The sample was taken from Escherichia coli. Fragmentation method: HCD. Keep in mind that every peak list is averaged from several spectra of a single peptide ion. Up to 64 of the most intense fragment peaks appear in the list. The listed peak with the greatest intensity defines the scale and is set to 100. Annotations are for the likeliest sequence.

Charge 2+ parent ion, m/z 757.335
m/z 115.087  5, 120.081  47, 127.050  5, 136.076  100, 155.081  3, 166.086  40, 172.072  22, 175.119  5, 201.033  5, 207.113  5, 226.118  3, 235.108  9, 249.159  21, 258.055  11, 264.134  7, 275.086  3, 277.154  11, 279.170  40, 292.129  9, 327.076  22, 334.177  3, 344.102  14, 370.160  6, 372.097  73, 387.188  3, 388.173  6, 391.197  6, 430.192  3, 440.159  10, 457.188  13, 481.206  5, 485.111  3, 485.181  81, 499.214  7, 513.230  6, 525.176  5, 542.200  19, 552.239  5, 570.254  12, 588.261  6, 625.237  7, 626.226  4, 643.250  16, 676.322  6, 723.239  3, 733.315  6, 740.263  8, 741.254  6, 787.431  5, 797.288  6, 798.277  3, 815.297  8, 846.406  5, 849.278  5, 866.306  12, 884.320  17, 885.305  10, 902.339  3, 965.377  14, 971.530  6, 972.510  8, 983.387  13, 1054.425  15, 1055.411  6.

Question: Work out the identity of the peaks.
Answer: y1 166.086 | y2 279.170 | b2 201.033 | b3 258.055 | b4 372.097 | b5 485.181 | b6 542.200 | b7 643.250 | b9 815.297 | b10 902.339 | b6-NH3 525.176 | b7-H2O 625.237 | b7-NH3 626.226 | b8-H2O 740.263 | b8-NH3 741.254 | b9-H2O 797.288 | b9-NH3 798.277 | b10-H2O 884.320 | b10-NH3 885.305 | b11-H2O 983.387 | b12-H2O 1054.425 | b12-NH3 1055.411 | a4 344.102 | a5 457.188 | int. GN 172.072 | int. AY-CO 207.113 | int. AY 235.108 | int. YL-CO 249.159 | int. YL 277.154 | int. VAY 334.177 | int. LGTD 387.188 | immonium F 120.081 | immonium Y 136.076

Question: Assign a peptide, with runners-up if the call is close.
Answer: C[Pyro-carbamidomethyl]GGNLGTDGSVAYLF
ID confidence: 99%

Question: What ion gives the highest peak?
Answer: The ion at m/z 136.076 is immonium Y, corresponding to the immonium ion of tyrosine.

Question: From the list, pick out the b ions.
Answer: b2, b3, b4, b5, b6, b7, b9 and b10.